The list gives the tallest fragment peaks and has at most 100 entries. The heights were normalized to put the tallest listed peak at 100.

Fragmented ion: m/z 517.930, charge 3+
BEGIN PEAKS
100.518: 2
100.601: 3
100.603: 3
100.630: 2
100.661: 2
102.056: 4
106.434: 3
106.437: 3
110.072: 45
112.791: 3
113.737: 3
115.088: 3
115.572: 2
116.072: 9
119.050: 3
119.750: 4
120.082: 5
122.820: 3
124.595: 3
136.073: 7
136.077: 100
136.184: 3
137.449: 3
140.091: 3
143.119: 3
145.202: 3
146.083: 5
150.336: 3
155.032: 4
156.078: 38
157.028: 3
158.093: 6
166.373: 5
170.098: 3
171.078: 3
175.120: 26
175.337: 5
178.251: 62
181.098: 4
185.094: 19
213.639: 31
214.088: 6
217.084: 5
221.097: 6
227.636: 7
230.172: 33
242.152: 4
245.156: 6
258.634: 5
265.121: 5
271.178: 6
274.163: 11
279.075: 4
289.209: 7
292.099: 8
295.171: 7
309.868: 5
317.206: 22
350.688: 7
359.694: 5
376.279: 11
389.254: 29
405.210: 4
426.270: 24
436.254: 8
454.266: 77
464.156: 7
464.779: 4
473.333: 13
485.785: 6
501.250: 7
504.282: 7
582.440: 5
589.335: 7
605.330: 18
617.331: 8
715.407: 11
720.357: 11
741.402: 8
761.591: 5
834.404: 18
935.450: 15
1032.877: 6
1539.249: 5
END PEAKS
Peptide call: [+229.1629]-SHYTNDTDTLR
Certainty: 99%
Calculated monoisotopic mass: 1550.7528 Da
Share of listed intensity explained: 54%
Cleavages seen: 9 of 10
From protein: ABC transporter related (Dhaf_2246, B8FSR6)
Measured neutral mass: 1550.768 Da
Peak annotations: 110.072 (imm. H) | 136.077 (imm. Y) | 158.093 (y_1-NH3) | 175.120 (y_1) | 217.084 (DT internal) | 227.636 (b_2++) | 230.172 (whole tag) | 265.121 (YT internal) | 271.178 (y_2-NH3) | 289.209 (a_1) | 317.206 (b_1) | 350.688 (b_4-H2O++) | 359.694 (b_4++) | 389.254 (y_3) | 426.270 (a_2) | 436.254 (b_2-H2O) | 454.266 (b_2) | 504.282 (y_4) | 589.335 (a_3) | 605.330 (y_5) | 617.331 (b_3) | 720.357 (y_6) | 834.404 (y_7) | 935.450 (y_8)

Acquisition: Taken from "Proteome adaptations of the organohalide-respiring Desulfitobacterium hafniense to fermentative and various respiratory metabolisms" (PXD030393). The sample originates from Desulfitobacterium hafniense DCB-2. The protein sample was treated with trypsin for digestion. Fragmentation: HCD; instrument: Orbitrap Fusion Lumos.